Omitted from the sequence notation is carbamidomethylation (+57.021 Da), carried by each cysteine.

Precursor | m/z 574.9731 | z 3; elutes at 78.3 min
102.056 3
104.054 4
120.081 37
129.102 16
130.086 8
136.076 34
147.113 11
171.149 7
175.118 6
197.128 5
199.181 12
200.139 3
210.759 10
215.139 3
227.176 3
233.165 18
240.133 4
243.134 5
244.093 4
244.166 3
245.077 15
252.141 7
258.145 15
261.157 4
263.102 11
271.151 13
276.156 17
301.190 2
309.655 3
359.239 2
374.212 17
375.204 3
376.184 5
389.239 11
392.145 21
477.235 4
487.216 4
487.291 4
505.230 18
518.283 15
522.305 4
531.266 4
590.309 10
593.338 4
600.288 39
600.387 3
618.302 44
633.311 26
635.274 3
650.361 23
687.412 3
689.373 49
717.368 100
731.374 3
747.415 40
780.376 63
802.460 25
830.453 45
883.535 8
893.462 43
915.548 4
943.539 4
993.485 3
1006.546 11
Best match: RNPYSVILFDEIEK 99%
PTMs: none
Molecular formula: C79H123N19O24
Calculated mass: 1721.8988 Da
Share of listed intensity explained: 78%
Bond coverage: 11 of 13
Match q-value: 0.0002
Source protein: Class III stress response-related ATPase, AAA+ superfamily (clpC, Q18CA9)
Species: Clostridioides difficile
Stretches of unproven order: R1-N2, P3-Y4
Fragment ions: 102.056 imm(E) | 120.081 imm(F) | 129.102 y1-18 | 130.086 y1-17 | 136.076 imm(Y) | 147.113 y1 | 199.181 IL-28 internal | 215.139 EI-28 internal | 227.176 IL internal | 243.134 EI internal | 245.077 DE internal | 258.145 y2-18 | 263.102 FD internal | 271.151 b2 | 276.156 y2 | 309.655 b5^2 | 376.184 LFD internal | 389.239 y3 | 392.145 FDE internal | 505.230 LFDE internal | 518.283 y4 | 531.266 b4 | 590.309 a5 | 600.288 b5-18 | 618.302 b5 | 633.311 y5 | 689.373 a6 | 717.368 b6 | 780.376 y6 | 802.460 a7 | 830.453 b7 | 893.462 y7 | 915.548 a8 | 943.539 b8 | 1006.546 y8
Probable second peptide in the scan: FINENIDMPGAYLAR, 3+, precursor 575.29. Ions: 175.118 y1 | 261.157 b2 | 359.239 y3 | 375.204 b3 | 522.305 y4 | 593.338 y5 | 650.361 y6 | 731.374 b6 | 747.415 y7 | 993.485 y9

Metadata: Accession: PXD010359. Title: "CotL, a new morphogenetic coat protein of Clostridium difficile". The sample derives from Clostridioides difficile 630. The sample: strain: 630; material: spores; extract: total spore proteins, urea 8 M. Protease: trypsin. The spectra come from Q Exactive HF, and fragmentation was by HCD.